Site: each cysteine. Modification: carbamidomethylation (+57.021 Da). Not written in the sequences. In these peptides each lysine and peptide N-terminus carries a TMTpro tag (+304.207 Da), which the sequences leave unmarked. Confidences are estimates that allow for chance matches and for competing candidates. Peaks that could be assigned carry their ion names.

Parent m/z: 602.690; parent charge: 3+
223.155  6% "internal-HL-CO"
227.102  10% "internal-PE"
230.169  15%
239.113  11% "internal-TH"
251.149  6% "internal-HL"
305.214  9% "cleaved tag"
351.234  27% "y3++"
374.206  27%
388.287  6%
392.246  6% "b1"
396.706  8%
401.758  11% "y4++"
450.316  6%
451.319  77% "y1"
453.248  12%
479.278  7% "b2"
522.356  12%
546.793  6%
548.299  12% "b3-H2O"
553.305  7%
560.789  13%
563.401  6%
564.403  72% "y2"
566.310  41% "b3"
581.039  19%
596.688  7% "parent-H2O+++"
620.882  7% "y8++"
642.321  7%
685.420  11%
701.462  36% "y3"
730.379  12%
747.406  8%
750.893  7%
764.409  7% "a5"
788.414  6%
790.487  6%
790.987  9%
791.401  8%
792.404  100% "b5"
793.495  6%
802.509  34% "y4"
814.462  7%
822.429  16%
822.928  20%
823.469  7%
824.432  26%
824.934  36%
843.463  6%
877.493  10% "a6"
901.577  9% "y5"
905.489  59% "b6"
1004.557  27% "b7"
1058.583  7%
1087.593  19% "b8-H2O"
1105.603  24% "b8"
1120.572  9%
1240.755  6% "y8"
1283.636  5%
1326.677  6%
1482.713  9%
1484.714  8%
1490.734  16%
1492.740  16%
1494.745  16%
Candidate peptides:
* SSSPELVTHLK (prob. 99%)
Mods: only the fixed ones; Intensity explained: 60%; Cleavages seen: 9 of 10; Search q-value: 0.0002; Organism: Homo sapiens; Residues whose order the peaks leave open: P4-E5

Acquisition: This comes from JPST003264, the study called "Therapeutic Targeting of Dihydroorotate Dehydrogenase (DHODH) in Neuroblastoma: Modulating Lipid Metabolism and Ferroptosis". The origin of the sample is Homo sapiens. The peptides result from digestion with trypsin. Measured on Orbitrap Fusion Lumos (HCD).